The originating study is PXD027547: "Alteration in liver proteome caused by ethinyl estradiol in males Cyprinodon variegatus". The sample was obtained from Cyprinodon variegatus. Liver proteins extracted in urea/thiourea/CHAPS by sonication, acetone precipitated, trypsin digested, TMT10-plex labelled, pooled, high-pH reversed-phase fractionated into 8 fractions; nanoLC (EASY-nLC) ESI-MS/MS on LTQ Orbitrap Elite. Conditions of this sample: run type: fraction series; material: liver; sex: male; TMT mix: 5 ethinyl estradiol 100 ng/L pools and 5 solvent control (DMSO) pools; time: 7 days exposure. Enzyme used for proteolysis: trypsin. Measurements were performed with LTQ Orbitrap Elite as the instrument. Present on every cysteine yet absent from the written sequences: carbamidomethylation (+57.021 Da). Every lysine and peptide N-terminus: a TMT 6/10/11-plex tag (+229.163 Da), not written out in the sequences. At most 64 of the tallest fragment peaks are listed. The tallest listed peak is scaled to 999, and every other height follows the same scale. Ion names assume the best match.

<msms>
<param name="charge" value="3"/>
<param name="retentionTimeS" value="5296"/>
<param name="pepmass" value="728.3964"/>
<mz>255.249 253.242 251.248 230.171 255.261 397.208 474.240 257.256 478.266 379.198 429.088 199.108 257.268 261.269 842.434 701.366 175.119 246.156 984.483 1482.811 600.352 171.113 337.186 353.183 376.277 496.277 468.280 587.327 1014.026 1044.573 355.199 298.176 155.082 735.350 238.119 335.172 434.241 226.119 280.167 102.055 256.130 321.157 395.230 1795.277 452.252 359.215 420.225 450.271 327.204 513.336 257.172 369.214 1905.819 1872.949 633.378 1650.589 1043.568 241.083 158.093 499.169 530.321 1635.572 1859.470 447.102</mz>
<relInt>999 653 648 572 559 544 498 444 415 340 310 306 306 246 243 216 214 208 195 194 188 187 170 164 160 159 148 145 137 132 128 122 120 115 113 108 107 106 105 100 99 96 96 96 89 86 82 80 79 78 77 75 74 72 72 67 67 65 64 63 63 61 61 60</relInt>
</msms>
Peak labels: 102.055 = Imm-E; 158.093 = y1-NH3; 175.119 = y1; 230.171 = cleaved tag; 246.156 = y2; 359.215 = b1; 474.240 = b2; 587.327 = b3; 600.352 = y8++; 701.366 = b4; 842.434 = y7; 984.483 = b7; 1482.811 = y11
Ranked matches:
1. EDINPADKPQIEEAR (confident)
PTMs: only the fixed ones
Chemical formula: C88[13C]8H157N23[15N]2O32
Share of listed intensity explained: 23%
Backbone bonds with an ion: 8 of 14
From protein: Carboxymethylenebutenolidase homolog (A0A3Q2DTG9)
Location: 220-234
Observed mass: 2182.167 Da
Residues whose order the peaks leave open: P5-D7, P9-E13